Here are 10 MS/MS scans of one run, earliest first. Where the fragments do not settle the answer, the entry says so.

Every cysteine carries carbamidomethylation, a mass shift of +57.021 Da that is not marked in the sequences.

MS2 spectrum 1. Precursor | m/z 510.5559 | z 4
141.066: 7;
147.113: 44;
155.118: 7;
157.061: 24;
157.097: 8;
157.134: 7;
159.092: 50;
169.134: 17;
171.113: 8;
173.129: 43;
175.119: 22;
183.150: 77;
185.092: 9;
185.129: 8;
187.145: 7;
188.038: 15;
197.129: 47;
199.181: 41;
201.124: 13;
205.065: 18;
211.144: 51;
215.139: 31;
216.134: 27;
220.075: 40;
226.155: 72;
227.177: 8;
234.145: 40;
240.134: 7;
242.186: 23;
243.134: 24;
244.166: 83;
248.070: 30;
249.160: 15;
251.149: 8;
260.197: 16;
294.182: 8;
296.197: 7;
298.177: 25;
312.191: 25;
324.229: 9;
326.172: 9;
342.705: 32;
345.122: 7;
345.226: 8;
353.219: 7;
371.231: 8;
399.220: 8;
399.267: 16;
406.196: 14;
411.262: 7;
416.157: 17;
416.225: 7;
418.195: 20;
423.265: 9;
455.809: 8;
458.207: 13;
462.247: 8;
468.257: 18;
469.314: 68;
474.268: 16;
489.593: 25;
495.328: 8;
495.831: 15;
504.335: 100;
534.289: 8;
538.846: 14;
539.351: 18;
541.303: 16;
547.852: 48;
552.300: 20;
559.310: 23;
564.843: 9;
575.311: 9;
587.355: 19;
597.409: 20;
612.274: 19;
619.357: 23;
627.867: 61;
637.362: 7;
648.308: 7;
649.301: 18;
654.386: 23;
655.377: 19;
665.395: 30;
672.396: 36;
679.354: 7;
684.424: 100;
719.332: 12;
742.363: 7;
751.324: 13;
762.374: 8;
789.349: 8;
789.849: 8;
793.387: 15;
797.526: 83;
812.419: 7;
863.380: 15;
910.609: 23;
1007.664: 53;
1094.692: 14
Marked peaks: y1 +K = 147.113 | y2 +P = 244.166 | y4 +PK = 469.314 | y5 +K = 597.409 | y7 +IS = 797.526 | y7++ = 399.267 | y8 +I = 910.609 | y8++ = 455.809 | y9 +P = 1007.664 | y9++ = 504.335 | y10 +S = 1094.692 | y10++ = 547.852 | y11++ +C = 627.867 | b2 +IK = 242.186 | b3 +E = 371.231 | b6 +LTS = 672.396 | y2-H2O = 226.155 | y9-H2O++ = 495.328 | y10-H2O++ = 538.846 | y11-NH3++ = 619.357 | b3-H2O = 353.219 | b4-NH3++ = 234.145 | b6-H2O = 654.386 | int. SPI = 298.177 | int. PII = 324.229 | int. CSP = 345.122 | int. SPII = 411.262 | int. ICSP = 458.207 | y10-H2O++ isotope = 539.351
Candidate: IKELTSICSPIISKPKPK
How sure: 0.99
Close rivals: none close
Modified residues: only the fixed ones | Mass error: +4.1 ppm | Neutral mass: 2038.194 Da | Stretches of unproven order: I1-K2, L4-S6, I12-S13, P15-K16

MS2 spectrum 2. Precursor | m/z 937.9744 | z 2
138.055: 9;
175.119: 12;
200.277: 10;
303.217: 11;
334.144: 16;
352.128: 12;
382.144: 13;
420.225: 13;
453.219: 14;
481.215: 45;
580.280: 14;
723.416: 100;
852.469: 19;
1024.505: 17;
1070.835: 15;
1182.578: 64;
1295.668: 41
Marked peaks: y1 +R = 175.119 | y2 +K = 303.217 | y6 = 723.416 | y7 +E = 852.469 | y9 +GD = 1024.505 | y11 +GT = 1182.578 | y12 +L = 1295.668 | b3 +VSM[Oxidation] = 334.144 | b4 +F = 481.215 | b5 +V = 580.280 | a4 = 453.219 | int. SM[Oxidation]F = 382.144
Candidate: VSM[Oxidation]FVLGTGDEPPPEKR
How sure: 0.99
Close rivals: none close
Modified residues: oxidation on M3 | Mass error: +5.2 ppm | Neutral mass: 1873.934 Da | Stretches of unproven order: V1-M3, G7-T8, G9-D10, P12-E15

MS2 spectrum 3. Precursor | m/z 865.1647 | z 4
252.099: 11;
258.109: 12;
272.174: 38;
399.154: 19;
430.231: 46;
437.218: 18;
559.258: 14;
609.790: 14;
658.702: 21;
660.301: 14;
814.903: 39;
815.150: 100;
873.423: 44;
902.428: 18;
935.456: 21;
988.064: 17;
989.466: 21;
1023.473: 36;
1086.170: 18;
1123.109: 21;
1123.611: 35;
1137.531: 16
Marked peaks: y4 = 430.231 | y8 = 873.423 | y8++ = 437.218 | y10++ +ED = 559.258 | y12++ +TT = 660.301 | y18++ = 902.428 | y20++ +LE = 1023.473 | b12 = 1137.531 | int. EGA = 258.109
Candidate: MAPSETHGAAAIFKLEGALGADTTEDGEEKGPEK
How sure: 0.60
Close rivals: other [0.40]
Neutral mass: 3456.630 Da

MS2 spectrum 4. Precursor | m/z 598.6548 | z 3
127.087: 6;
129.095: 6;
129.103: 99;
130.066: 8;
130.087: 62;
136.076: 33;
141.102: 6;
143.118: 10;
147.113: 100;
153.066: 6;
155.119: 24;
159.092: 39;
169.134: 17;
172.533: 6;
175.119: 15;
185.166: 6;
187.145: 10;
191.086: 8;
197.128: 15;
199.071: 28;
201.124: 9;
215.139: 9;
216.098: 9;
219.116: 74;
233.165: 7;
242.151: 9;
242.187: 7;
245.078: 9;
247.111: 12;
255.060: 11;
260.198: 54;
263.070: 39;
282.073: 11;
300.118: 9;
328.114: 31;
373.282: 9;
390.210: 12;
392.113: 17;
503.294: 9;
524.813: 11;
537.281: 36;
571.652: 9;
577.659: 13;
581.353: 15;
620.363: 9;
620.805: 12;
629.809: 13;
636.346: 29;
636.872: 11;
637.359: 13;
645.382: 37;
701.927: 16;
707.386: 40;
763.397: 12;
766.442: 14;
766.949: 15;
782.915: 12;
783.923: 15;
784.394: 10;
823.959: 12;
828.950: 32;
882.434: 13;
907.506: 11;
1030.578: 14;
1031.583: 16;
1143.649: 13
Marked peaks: y1 +K = 147.113 | y2 +L = 260.198 | y3 +L = 373.282 | y3++ = 187.145 | y9++ = 524.813 | y10++ +L = 581.353 | y11++ +Q = 645.382 | y12++ +L = 701.927 | y13++ +E = 766.442 | y14++ +D = 823.959 | b2 +M[Oxidation]D = 263.070 | b3 +E = 392.113 | y1-H2O = 129.103 | y1-NH3 = 130.087 | y2-H2O = 242.187 | y9-NH3 = 1031.583 | y11-NH3++ = 636.872 | b2-CH4SO = 199.071 | b3-CH4SO = 328.114 | y13++ isotope = 766.949
Candidate: M[Oxidation]DELQLFRGDTVLLK
How sure: 0.99
Close rivals: none close
Modified residues: oxidation on M1 | Mass error: +1.8 ppm | Neutral mass: 1792.943 Da | Stretches of unproven order: F7-V12
Likely interfering peptide: M[Oxidation]VPVSVQQSLAVFSQR (3+), giving y1 = 175.119 | b2 = 247.111 | y3 = 390.210 | y4 = 537.281 | y5 = 636.346 | y6 = 707.386 | y8 = 907.506

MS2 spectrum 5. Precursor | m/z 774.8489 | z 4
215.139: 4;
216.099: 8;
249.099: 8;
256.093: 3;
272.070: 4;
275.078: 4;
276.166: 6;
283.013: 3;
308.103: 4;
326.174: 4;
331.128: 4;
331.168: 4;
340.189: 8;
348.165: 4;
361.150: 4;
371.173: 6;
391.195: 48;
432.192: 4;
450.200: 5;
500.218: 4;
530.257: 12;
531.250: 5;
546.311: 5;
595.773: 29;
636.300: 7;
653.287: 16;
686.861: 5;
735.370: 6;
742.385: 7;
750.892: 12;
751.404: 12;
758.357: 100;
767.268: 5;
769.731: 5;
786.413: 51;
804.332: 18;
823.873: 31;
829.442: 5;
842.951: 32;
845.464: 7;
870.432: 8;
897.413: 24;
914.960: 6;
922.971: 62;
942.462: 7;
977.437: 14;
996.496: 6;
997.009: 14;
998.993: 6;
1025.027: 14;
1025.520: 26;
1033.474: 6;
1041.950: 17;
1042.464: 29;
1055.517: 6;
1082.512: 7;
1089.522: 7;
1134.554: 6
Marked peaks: y3 +SRE = 391.195 | y10++ = 595.773 | y11++ +D = 653.287 | y13++ +PL = 758.357 | y14++ +M = 823.873 | y15++ +F = 897.413 | y16++ +C = 977.437 | y17++ +E = 1041.950 | b2 +TN = 216.099 | b5 +TNV = 530.257 | b7 +NC = 804.332 | int. PLD = 326.174 | int. PIE = 340.189 | int. CPI = 371.173 | int. CPIE = 500.218
Candidate: TNTNVNCPIECFMPLDVQADRDDSRE
How sure: 0.90
Close rivals: none close
Modified residues: only the fixed ones | Mass error: +9.1 ppm | Neutral mass: 3095.366 Da | Stretches of unproven order: T1-N2, T3-V5, N6-C7, P8-I9, P14-L15, V17-D23, S24-E26

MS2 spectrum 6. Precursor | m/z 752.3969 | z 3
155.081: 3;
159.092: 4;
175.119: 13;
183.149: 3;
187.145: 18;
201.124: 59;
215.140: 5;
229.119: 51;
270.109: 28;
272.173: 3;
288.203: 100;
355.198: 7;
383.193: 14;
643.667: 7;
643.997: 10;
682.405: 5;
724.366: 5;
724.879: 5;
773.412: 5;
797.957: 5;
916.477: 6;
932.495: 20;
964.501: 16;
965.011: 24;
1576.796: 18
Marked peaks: y1 +R = 175.119 | y2 +I = 288.203 | y14++ = 773.412 | y18++ = 964.501 | b2 +DL = 229.119 | y18-CH4SO++ = 932.495 | a2 = 201.124 | int. PG = 155.081 | int. PGD = 270.109 | int. PGDI = 383.193 | y18++ isotope = 965.011
Candidate: DLVPGDIVSLSM[Oxidation]GDRIPADIR
How sure: 0.90
Close rivals: none close
Modified residues: oxidation on M12 | Mass error: +2.7 ppm | Neutral mass: 2254.169 Da | Stretches of unproven order: D1-L2, P4-I7, V8-D19

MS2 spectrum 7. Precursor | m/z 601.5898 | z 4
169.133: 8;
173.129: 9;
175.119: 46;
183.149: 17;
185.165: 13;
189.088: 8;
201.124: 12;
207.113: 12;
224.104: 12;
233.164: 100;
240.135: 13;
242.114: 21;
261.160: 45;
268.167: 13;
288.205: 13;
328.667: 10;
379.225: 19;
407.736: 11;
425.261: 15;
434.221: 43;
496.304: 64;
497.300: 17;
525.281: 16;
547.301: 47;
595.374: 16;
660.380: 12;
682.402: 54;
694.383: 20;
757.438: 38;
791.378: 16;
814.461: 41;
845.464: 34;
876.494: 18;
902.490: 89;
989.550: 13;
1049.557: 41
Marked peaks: y1 +R = 175.119 | y3 +LH = 425.261 | y4 +A = 496.304 | y5 +V = 595.374 | y6 +S = 682.402 | y7 +Y = 845.464 | y8 +G = 902.490 | y9 +F = 1049.557 | y9++ = 525.281 | b2 +FL = 261.160 | a2 = 233.164 | int. SL-CO = 173.129 | int. SL = 201.124 | int. PGS-H2O = 224.104 | int. PGS = 242.114
Candidate: FLVVKEAVNPGSLFGYSVALHR
How sure: 0.90
Close rivals: none close
Modified residues: none | Mass error: +7.9 ppm | Neutral mass: 2402.330 Da | Stretches of unproven order: F1-L2, V3-L13, L20-H21

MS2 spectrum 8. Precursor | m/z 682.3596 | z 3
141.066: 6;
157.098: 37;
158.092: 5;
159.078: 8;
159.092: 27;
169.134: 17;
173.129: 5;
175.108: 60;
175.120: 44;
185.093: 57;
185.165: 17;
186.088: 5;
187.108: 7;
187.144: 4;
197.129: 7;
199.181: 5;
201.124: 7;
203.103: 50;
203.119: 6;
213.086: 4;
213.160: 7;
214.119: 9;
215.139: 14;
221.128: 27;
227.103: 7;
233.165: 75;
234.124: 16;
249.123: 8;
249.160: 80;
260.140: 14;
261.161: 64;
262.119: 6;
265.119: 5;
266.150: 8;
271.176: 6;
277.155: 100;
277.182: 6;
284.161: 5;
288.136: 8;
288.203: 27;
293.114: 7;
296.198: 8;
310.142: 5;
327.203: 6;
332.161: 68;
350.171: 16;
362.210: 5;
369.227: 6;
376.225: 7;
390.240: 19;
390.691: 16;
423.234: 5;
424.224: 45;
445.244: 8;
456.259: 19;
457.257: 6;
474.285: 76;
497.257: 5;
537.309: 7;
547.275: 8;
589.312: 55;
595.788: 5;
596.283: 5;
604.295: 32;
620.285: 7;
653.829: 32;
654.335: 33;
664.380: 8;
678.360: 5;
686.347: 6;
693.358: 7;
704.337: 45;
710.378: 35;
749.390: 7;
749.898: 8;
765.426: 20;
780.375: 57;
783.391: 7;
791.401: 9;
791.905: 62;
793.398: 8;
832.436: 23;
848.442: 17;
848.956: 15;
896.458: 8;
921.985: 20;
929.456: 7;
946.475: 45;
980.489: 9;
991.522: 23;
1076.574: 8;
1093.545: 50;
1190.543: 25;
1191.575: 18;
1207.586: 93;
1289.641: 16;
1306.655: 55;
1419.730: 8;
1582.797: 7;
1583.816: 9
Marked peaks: y1 +R = 175.120 | y2 +I = 288.203 | y3 +W = 474.285 | y4 +D = 589.312 | y5 +D = 704.337 | y6 +K = 832.436 | y7 +N = 946.475 | y8 +F = 1093.545 | y8++ = 547.275 | y9 +N = 1207.586 | y9++ = 604.295 | y10 +V = 1306.655 | y10++ = 653.829 | y11 +L = 1419.730 | y11++ = 710.378 | y12 +Y = 1582.797 | y12++ = 791.905 | y13++ +L = 848.442 | y14++ +F = 921.985 | b2 +TT = 203.103 | b3 +F = 350.171 | y1-NH3 = 158.092 | y2-NH3 = 271.176 | y3-NH3 = 457.257 | y7-NH3 = 929.456 | y9-NH3 = 1190.543 | y9-NH3++ = 595.788 | y10-NH3 = 1289.641 | y12-NH3++ = 783.391 | b2-H2O = 185.093 | b3-H2O = 332.161 | b4-H2O = 445.244 | a2 = 175.108 | int. LV-CO = 185.165 | int. LV = 213.160 | int. VN = 214.119 | int. TF-CO = 221.128 | int. FL-CO = 233.165 | int. NF-CO = 234.124 | int. TF = 249.123 | int. LY-CO = 249.160 | int. FL = 261.161 | int. NF = 262.119 | int. LY = 277.155 | int. LVN = 327.203 | int. TFL = 362.210 | int. YLV = 376.225 | int. LYL = 390.240 | int. FLY = 424.224 | int. FLYL = 537.309 | Imm-W = 159.092 | y10++ isotope = 654.335
Candidate: TTFLYLVNFNKDDWIR
How sure: 0.99
Close rivals: none close
Modified residues: none | Mass error: +7.4 ppm | Neutral mass: 2044.057 Da | Stretches of unproven order: none
Likely interfering peptide: DTANWLEINPETGAIFTR (3+), giving y3 = 423.234 | y6 = 664.380 | y7 = 765.426 | y9 = 991.522

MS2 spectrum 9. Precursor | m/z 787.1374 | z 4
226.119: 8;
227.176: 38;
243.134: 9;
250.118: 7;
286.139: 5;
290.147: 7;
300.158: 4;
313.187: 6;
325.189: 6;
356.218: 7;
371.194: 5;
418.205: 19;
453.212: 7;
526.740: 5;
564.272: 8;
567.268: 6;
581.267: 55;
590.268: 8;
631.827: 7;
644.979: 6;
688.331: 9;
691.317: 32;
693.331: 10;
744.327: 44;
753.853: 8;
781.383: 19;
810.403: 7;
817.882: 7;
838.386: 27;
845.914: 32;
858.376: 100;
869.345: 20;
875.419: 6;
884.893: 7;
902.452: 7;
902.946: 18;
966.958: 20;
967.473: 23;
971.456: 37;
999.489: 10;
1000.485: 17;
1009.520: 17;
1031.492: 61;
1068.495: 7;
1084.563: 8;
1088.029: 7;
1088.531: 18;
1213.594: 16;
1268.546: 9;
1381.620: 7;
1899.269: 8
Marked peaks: y2 +DR = 290.147 | y3 +Q = 418.205 | y4 +Y = 581.267 | y5 +Y = 744.327 | y6 +N = 858.376 | y7 +I = 971.456 | y8 +L = 1084.563 | y9 +E = 1213.594 | b3 +LAQ = 313.187 | b14++ = 781.383 | b15++ +E = 845.914 | b15+++ = 564.272 | b16++ +L = 902.452 | b17++ +E = 966.958 | b17+++ = 644.979 | b18++ +E = 1031.492 | b19++ +L = 1088.029 | int. LI = 227.176 | int. EL = 243.134 | int. ELI = 356.218
Candidate: LAQM[Oxidation]CGLHIVVHADELEELINYYQDR
How sure: 0.90
Close rivals: none close
Modified residues: oxidation on M4 | Mass error: +6.2 ppm | Neutral mass: 3144.520 Da | Stretches of unproven order: L1-Q3, M4-D14, D25-R26

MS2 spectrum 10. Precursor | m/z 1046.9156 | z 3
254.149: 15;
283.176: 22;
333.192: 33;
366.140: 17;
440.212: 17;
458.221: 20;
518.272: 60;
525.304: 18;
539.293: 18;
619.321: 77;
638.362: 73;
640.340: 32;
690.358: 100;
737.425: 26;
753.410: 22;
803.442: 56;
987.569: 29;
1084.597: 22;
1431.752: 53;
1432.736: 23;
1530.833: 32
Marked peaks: y2 +WK = 333.192 | y4 +GQ = 518.272 | y5 +T = 619.321 | y6 +A = 690.358 | y7 +L = 803.442 | y9 +AL = 987.569 | y13 = 1431.752 | y14 +V = 1530.833 | y20++ = 1084.597 | b5 = 458.221 | b5-H2O = 440.212 | b7-H2O = 640.340 | b8-H2O = 753.410 | int. PGK = 283.176 | int. PGKQQ = 539.293 | int. PGKQQV = 638.362
Candidate: AGTLDLSLSLPGKQQVVSVEEALLATGQWK
How sure: 0.90
Close rivals: none close
Modified residues: none | Mass error: +8.8 ppm | Neutral mass: 3137.725 Da | Stretches of unproven order: A1-D5, L6-L10, P11-V16, S18-E21, A22-L23, G27-Q28, W29-K30

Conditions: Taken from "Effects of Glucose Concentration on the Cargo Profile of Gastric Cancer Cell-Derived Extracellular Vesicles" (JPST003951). Species of origin: Mus musculus. Conditions of this sample: strain: GAN-KP gastric cancer cells; material: extracellular vesicles from conditioned medium. Cleavage enzyme: trypsin. The experiment used Q Exactive as its mass spectrometer.